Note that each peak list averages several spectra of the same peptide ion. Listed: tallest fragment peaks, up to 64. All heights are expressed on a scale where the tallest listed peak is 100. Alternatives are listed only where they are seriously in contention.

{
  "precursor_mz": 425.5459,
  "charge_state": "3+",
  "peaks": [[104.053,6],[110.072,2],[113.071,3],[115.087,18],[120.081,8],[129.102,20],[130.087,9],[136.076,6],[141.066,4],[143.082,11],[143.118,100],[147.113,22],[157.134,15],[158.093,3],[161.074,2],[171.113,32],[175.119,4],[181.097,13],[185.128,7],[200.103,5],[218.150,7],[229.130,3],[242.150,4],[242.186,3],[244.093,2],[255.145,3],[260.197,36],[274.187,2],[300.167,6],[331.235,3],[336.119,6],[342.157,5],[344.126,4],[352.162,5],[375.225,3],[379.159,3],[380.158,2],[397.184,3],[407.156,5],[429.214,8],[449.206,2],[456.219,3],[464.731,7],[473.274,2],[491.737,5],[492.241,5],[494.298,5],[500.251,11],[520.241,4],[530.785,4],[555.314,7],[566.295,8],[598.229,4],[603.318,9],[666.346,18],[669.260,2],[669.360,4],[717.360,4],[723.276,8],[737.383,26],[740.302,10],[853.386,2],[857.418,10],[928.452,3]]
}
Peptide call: AVAAGM[Carbamidomethyl]NPMDLK - 0.98
PTMs: carbamidomethylation on M6
Formula: C53H91N15O17S2
Calculated mass: 1273.6159 Da
Matched intensity: 45%
Backbone bonds with an ion: 7 of 11
Identified fragments: 147.113 y1, 260.197 y2, 375.225 y3, 603.318 y5, 717.360 y6, 171.113 b2, 242.150 b3, 129.102 y1-H2O, 130.087 y1-NH3, 242.186 y2-H2O, 143.118 a2, 200.103 AAG internal, 344.126 PMD internal, 104.053 immonium M

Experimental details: The sample material stems from Escherichia coli. Dissociation method: HCD.